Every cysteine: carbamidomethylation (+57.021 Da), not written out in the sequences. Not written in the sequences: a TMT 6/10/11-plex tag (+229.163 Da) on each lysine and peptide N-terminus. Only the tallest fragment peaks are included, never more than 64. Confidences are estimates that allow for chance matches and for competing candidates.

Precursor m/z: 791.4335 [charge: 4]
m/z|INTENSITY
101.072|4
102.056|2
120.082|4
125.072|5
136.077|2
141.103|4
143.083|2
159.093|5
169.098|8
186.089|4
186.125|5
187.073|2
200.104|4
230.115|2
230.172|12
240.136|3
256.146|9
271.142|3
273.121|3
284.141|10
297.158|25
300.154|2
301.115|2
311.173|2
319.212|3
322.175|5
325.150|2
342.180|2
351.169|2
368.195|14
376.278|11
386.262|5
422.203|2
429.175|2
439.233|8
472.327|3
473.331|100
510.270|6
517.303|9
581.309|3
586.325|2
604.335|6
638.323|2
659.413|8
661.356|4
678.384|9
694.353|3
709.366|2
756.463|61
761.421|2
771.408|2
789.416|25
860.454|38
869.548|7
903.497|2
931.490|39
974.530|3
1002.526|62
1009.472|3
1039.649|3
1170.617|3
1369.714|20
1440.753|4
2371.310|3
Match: GVMSGQAAAPAQAAAAGAGGGELGLLPWPK, very strong
Intensity explained: 90% | Backbone bonds with an ion: 17 of 29 | Observed mass: 3161.705 Da | Residues the ladder does not order: G1-V2, P10-A11, Q12-A13, A15-L23, G24-L25
Explained peaks:
473.331  y2
1002.526  b9
756.463  y4
931.490  b8
860.454  b7
297.158  int PAQ
789.416  b6
1369.714  b13
368.195  int APAQ
230.172  tag ion
376.278  y1
284.141  int PW
256.146  int PW-28
517.303  b3
169.098  int AP
659.413  y3
439.233  int PAQAA
869.548  y5
604.335  b4
510.270  int PAQAAA
386.262  b2
159.093  immonium W
1440.753  b14
101.072  immonium Q
661.356  b5
200.104  int QA
186.089  int GQ
141.103  int AP-28
1170.617  b11
271.142  int QAA
974.530  a9
1039.649  y7
240.136  int AAP
273.121  int SGQ
586.325  b4-18
311.173  int AAAP
143.083  int AA
187.073  int GE
761.421  a6
903.497  a8
771.408  b6-18
342.180  int QAAA
102.056  immonium E
301.115  int GGGE

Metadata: Species: Cupriavidus necator H16. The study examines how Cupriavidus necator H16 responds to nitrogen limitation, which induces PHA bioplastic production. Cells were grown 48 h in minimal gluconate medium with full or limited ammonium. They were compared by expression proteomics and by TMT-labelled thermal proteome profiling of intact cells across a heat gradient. Sample details: strain: H16; material: cells. Proteins were digested with trypsin. Data acquired on Q Exactive. The software merged each recognised isotope cluster into one peak at charge 1.